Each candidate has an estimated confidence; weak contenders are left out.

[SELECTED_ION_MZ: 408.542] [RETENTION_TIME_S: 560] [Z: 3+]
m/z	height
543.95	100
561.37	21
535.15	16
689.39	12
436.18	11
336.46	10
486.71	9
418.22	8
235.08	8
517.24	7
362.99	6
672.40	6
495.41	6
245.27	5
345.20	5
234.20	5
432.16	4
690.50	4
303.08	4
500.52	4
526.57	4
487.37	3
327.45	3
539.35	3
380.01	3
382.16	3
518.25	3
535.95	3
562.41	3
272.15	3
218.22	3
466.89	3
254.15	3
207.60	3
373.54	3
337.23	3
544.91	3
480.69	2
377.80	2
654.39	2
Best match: HPNSVQEERK
Match confidence: 99%
Mods: none; Elemental formula: C50H82N18O18; Monoisotopic mass: 1222.6054 Da; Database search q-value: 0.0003; Order not shown by the fragments: N3-S4, R9-K10
Peak labels: 303.08 y(2)+, 432.16 y(3)+, 561.37 y(4)+, 689.39 y(5)+, 345.20 y(5)++, 495.41 y(8)++, 543.95 y(9)++, 235.08 b(2)+, 436.18 b(4)+, 535.15 b(5)+, 336.46 y(5)-H2O++ or y(5)-NH3++, 486.71 y(8)-NH3++ or y(8)-H2O++, 535.95 b(5)+ 13C, 562.41 y(4)+ 13C, 690.50 y(5)+ 13C

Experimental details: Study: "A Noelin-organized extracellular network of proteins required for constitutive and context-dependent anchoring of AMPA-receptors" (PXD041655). Species listed for the study: Mus musculus and Rattus norvegicus. Sample conditions: method: Orbitrap Elite, nanoLC-MS/MS, CID top-10, positive; genotype: Noelin-1 knockout; treatment: affinity purification with anti-Noelin-1 serum. Digestion enzyme: trypsin. Fragmentation | CID. Fragment tolerance: 0.5 m/z.